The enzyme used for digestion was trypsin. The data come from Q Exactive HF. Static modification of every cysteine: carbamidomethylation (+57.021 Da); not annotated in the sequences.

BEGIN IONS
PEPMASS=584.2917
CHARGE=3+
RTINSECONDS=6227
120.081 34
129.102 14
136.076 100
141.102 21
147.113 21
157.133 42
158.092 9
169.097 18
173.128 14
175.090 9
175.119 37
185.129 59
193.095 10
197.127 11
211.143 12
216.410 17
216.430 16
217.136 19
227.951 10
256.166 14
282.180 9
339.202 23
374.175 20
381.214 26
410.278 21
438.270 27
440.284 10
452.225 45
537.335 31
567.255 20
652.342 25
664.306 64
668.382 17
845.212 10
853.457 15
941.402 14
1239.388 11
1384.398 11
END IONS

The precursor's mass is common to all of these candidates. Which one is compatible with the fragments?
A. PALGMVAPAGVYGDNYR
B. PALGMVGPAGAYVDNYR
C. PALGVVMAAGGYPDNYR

Best fit: C
Matched b and y ions per candidate: 6 for A, 6 for B and 11 for C.

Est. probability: 99%
Peak labels: 136.076 immonium Y; 141.102 a2; 157.133 int(AL-CO); 158.092 y1-NH3; 169.097 b2; 175.119 y1; 185.129 int(AL); 256.166 int(GVV); 282.180 b3; 339.202 b4; 410.278 a5; 438.270 b5; 452.225 y3; 537.335 b6; 567.255 y4; 664.306 y5; 668.382 b7; 941.402 y8